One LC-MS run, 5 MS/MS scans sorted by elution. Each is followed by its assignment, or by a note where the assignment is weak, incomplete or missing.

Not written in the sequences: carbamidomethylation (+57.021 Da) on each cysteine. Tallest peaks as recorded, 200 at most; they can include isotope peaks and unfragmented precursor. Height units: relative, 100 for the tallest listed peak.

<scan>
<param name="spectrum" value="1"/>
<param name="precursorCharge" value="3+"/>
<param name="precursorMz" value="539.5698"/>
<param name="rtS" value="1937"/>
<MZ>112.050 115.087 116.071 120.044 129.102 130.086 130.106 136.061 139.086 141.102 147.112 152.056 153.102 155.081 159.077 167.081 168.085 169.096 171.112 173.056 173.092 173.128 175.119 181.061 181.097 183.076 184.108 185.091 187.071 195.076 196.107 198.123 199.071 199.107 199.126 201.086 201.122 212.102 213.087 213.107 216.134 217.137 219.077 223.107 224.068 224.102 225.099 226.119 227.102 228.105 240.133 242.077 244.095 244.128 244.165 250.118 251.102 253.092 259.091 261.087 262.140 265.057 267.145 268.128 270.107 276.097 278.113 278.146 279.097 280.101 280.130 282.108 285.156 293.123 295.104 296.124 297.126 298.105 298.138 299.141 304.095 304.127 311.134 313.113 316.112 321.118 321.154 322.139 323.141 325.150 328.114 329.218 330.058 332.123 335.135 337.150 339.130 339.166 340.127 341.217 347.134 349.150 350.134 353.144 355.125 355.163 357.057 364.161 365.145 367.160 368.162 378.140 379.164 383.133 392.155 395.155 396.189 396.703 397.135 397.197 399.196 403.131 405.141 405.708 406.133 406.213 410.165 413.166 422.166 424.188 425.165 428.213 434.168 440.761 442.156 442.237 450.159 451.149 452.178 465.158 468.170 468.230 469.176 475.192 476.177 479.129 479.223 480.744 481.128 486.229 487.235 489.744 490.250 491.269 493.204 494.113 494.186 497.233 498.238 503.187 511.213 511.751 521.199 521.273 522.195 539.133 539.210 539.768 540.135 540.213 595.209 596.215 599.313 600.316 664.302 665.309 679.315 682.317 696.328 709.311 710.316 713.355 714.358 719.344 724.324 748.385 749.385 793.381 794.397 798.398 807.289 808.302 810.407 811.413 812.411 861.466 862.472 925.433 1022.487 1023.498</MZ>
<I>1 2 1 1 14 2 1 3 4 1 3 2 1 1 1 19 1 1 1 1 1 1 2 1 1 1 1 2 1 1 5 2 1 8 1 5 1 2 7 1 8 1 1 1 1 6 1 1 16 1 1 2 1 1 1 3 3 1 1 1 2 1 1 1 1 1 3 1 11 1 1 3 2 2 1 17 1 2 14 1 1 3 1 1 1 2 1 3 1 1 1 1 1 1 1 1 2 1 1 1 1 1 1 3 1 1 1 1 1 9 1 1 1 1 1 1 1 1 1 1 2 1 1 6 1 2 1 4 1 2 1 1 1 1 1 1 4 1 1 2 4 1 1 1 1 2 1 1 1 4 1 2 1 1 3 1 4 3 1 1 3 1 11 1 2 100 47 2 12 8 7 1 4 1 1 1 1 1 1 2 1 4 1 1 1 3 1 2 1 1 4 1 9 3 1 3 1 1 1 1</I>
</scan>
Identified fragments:
- 147.11: y1 +K
- 262.14: y2 +D
- 399.20: y3 +H
- 486.23: y4 +S
- 599.31: y5 +L
- 713.36: y6 +N
- 810.41: y7 +P
- 405.71: y7^2+
- 925.43: y8 +D
- 1022.49: y9 +P
- 511.75: y9^2+
- 216.13: b2 +SK
- 383.13: b3 +S[+79.9663]
- 595.21: b5 +PD
- 807.29: b7 +PD
- 129.10: y1-H2O
- 130.09: y1-NH3
- 244.13: y2-H2O
- 696.33: y6-NH3
- 793.38: y7-NH3
- 396.70: y7-H2O^2+
- 397.20: y7-NH3^2+
- 198.12: b2-H2O
- 199.11: b2-NH3
- 285.16: b3-H3PO4
- 497.23: b5-H3PO4
- 709.31: b7-H3PO4
- 355.16: b7-H3PO4^2+
- 328.11: internal DPD
- 340.13: internal SHD
- 425.17: internal PDPD
- 664.30: internal PNLSHD
- 130.11: y1-H2O isotope
- 199.13: b2-H2O isotope
- 217.14: b2 isotope
- 406.21: y7^2+ isotope
- 487.24: y4 isotope
- 498.24: b5-H3PO4 isotope
- 596.22: b5 isotope
- 600.32: y5 isotope
- 665.31: internal PNLSHD isotope
- 710.32: b7-H3PO4 isotope
- 714.36: y6 isotope
- 811.41: y7 isotope
- 812.41: y7 2nd isotope
- 1023.50: y9 isotope
Peptide candidates:
1) SKS[+79.9663]PDPDPNLSHDK: 0.95
Modifications: phosphorylation on S3; Theoretical neutral mass: 1615.6879 Da; Precursor error: -0.2 ppm; Cleavages seen: 11 of 13

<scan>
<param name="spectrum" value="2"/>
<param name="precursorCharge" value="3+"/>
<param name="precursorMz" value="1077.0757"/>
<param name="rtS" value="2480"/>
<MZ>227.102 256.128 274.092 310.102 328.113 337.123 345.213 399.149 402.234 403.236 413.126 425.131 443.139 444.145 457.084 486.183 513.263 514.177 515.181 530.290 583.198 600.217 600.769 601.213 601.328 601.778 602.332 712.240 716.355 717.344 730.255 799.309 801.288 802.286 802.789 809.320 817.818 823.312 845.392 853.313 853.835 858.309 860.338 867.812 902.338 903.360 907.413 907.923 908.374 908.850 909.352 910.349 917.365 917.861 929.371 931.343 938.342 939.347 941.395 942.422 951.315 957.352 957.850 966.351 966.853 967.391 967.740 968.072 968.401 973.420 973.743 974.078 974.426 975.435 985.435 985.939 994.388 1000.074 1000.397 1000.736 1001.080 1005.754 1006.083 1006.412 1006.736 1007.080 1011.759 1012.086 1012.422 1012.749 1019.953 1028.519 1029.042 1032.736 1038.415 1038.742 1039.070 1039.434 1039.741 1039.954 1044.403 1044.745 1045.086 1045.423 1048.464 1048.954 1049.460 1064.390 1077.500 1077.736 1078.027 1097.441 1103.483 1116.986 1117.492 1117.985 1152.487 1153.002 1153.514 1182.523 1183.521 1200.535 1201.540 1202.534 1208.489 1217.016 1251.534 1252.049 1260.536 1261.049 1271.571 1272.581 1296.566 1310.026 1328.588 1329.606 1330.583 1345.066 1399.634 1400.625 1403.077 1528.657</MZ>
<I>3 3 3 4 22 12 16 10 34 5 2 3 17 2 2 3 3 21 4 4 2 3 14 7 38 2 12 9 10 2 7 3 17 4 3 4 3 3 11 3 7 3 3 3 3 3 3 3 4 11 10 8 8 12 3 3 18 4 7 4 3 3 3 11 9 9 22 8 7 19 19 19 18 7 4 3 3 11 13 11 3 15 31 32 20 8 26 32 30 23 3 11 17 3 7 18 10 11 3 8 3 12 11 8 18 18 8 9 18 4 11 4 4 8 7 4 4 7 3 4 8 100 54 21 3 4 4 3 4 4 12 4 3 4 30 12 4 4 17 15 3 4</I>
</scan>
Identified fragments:
- 345.21: y3 +PTK
- 402.23: y4 +G
- 530.29: y5 +Q
- 601.33: y6 +A
- 716.36: y7 +D
- 845.39: y8 +E
- 1103.48: y10 +EE
- 1200.54: y11 +P
- 600.77: y11^2+
- 1271.57: y12 +A
- 1328.59: y13 +G
- 1399.63: y14 +A
- 1528.66: y15 +E
- 907.41: y17^2+ +RE
- 328.11: b3 +DPD
- 443.14: b4 +D
- 514.18: b5 +A
- 601.21: b6 +S
- 730.26: b7 +E
- 801.29: b8 +A
- 938.34: b9 +H
- 951.32: b17^2+
- 513.26: y5-NH3
- 1182.52: y11-H2O
- 1183.52: y11-NH3
- 985.44: y19-H3PO4^2+
- 1097.44: y21-H3PO4^2+
- 1345.07: y26-H3PO4^2+
- 310.10: b3-H2O
- 425.13: b4-H2O
- 583.20: b6-H2O
- 712.24: b7-H2O
- 1064.39: b11-H3PO4
- 902.34: b17-H3PO4^2+
- 966.35: b19-H3PO4^2+
- 486.18: a5
- 910.35: a9
- 1044.40: precursor-H3PO4^3+
- 227.10: internal PE
- 256.13: internal GPT
- 399.15: internal PDDA
- 600.22: internal PEEED
- 403.24: y4 isotope
- 444.15: b4 isotope
- 515.18: b5 isotope
- 602.33: y6 isotope
- 802.29: b8 isotope
- 907.92: y17^2+ isotope
- 939.35: b9 isotope
- 966.85: b19-H3PO4^2+ isotope
- 985.94: y19-H3PO4^2+ isotope
- 1044.75: precursor-H3PO4^3+ isotope
- 1045.09: precursor-H3PO4^3+ 2nd isotope
- 1045.42: precursor-H3PO4^3+ 3rd isotope
- 1201.54: y11 isotope
- 1202.53: y11 2nd isotope
- 1272.58: y12 isotope
- 1400.63: y14 isotope
Peptide candidates:
1) DPDDASEAHGS[+79.9663]SS[+79.9663]REEAGAPEEEDAQGPTK: 0.55
2) DPDDASEAHGS[+79.9663]S[+79.9663]SREEAGAPEEEDAQGPTK: 0.40

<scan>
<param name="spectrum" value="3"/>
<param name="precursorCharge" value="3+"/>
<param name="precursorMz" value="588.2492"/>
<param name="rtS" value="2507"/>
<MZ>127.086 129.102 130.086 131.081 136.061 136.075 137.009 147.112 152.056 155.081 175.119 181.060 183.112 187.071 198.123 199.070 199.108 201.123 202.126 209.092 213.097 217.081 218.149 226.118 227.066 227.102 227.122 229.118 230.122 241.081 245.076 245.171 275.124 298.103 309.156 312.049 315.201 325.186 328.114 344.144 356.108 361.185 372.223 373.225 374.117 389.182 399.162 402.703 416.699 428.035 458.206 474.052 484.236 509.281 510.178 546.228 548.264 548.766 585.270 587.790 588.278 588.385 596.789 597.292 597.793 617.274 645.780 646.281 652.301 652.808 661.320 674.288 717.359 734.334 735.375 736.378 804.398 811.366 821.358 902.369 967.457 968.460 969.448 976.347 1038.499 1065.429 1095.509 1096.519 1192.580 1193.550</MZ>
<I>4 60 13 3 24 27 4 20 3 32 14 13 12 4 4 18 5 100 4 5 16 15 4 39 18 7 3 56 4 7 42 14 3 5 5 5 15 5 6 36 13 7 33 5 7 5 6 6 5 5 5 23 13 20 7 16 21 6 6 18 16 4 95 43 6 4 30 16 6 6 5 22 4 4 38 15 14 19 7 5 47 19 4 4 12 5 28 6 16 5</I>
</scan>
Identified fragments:
- 147.11: y1 +K
- 218.15: y2 +A
- 315.20: y3 +P
- 372.22: y4 +G
- 509.28: y5 +H
- 735.38: y7 +PE
- 902.37: y8 +S[+79.9663]
- 1065.43: y9 +Y
- 645.78: y12^2+ +PGA
- 229.12: b2 +VE
- 344.14: b3 +D
- 129.10: y1-H2O
- 130.09: y1-NH3
- 717.36: y7-H2O
- 804.40: y8-H3PO4
- 402.70: y8-H3PO4^2+
- 967.46: y9-H3PO4
- 484.24: y9-H3PO4^2+
- 1038.50: y10-H3PO4
- 1095.51: y11-H3PO4
- 548.26: y11-H3PO4^2+
- 1192.58: y12-H3PO4
- 596.79: y12-H3PO4^2+
- 201.12: a2
- 127.09: internal PG-CO
- 155.08: internal PG
- 199.11: internal EP-CO
- 209.09: internal EP-H2O
- 217.08: internal ED-CO
- 226.12: internal PGA
- 227.07: internal ED-H2O
- 227.10: internal EP
- 245.08: internal ED
- 356.11: internal EDE-H2O
- 374.12: internal EDE
- 389.18: internal PGAY
- 136.08: imm(Y)
- 202.13: a2 isotope
- 227.12: internal PGA isotope
- 230.12: b2 isotope
- 373.23: y4 isotope
- 548.77: y11-H3PO4^2+ isotope
- 597.29: y12-H3PO4^2+ isotope
- 597.79: y12-H3PO4^2+ 2nd isotope
- 646.28: y12^2+ isotope
- 736.38: y7 isotope
- 968.46: y9-H3PO4 isotope
- 1096.52: y11-H3PO4 isotope
Peptide candidates:
1) VEDEPGAYS[+79.9663]PEHGPAK: 0.99
Modifications: phosphorylation on S9; Theoretical neutral mass: 1761.7247 Da; Precursor error: +0.6 ppm; Cleavages seen: 11 of 15

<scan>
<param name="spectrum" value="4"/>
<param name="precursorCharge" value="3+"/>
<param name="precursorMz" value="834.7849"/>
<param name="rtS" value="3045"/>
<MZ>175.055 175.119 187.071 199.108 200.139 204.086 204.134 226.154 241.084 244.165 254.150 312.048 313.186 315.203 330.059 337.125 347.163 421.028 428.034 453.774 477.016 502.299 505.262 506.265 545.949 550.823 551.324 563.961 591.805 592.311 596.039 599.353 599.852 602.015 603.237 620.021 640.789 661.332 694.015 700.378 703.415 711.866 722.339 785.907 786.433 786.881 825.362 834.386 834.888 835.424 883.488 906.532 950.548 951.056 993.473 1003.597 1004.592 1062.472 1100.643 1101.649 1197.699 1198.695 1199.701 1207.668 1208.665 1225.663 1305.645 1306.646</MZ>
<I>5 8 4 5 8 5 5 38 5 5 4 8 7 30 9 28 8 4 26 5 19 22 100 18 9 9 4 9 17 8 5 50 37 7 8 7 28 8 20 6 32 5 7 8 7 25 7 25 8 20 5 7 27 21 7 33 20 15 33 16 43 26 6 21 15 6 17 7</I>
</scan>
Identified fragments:
- 315.20: y3 +PAK
- 906.53: y9
- 453.77: y9^2+
- 1003.60: y10 +P
- 502.30: y10^2+
- 1100.64: y11 +P
- 550.82: y11^2+
- 1197.70: y12 +P
- 599.35: y12^2+
- 950.55: y19^2+
- 603.24: b5
- 993.47: b9
- 1305.65: b12 +SPK
- 200.14: y2-H2O
- 703.42: y14-NH3^2+
- 505.26: b5-H3PO4
- 1062.47: b10-H2O
- 1207.67: b12-H3PO4
- 199.11: internal PT
- 226.15: internal PK
- 313.19: internal SPK
- 506.27: b5-H3PO4 isotope
- 551.32: y11^2+ isotope
- 599.85: y12^2+ isotope
- 951.06: y19^2+ isotope
- 1004.59: y10 isotope
- 1101.65: y11 isotope
- 1198.70: y12 isotope
- 1199.70: y12 2nd isotope
- 1208.67: b12-H3PO4 isotope
- 1306.65: b12 isotope
Peptide candidates:
1) RAHGT[+79.9663]PPPVSPKPPPPPTAPKPAK: 0.90
Modifications: phosphorylation on T5; Theoretical neutral mass: 2501.3308 Da; Precursor error: +0.8 ppm; Cleavages seen: 7 of 23

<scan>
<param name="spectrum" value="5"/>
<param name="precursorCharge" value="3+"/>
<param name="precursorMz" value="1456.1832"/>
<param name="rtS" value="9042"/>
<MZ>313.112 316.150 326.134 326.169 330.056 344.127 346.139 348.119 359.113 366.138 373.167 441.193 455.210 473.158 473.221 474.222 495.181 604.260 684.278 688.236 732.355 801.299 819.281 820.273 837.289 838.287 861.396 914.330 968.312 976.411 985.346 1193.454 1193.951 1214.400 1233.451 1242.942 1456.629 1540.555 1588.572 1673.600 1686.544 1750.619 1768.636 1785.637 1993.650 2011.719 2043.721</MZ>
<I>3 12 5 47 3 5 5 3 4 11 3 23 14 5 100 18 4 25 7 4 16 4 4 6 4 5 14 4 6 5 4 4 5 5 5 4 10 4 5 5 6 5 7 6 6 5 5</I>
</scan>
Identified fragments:
- 473.22: y4
- 604.26: y5 +M
- 732.36: y6 +K
- 861.40: y7 +E
- 985.35: b8
- 455.21: y4-H2O
- 346.14: b3-H2O
- 837.29: b7-NH3
- 1768.64: b16-NH3
- 326.17: internal DLP
- 344.13: internal MPD
- 348.12: internal SEM
- 373.17: internal DEK
- 441.19: internal PEVD
- 474.22: y4 isotope
Peptide candidates:
1) FSEMMNNMGGDEDVDLPEVDGADDDS[+79.9663]QDS[+79.9663]DDEKMPDLE: 0.60

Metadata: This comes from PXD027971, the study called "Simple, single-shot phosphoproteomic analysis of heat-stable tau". Species listed for the study: Macaca mulatta and Rattus norvegicus. Heat-stable (boiled, high salt, beta-mercaptoethanol) brain lysate; DTT or TCEP reduction, iodoacetamide alkylation, trypsin digestion, C18 desalting; total or TiO2-enriched phosphopeptides; nanoAcquity C18 140 min gradient, Q Exactive Plus, top-20 DDA HCD. The sample: material: dorsolateral prefrontal cortex; time: 7 years of age; age group: young; extract: heat-stable fraction, TiO2 phosphopeptide enrichment. The proteins underwent trypsin digestion.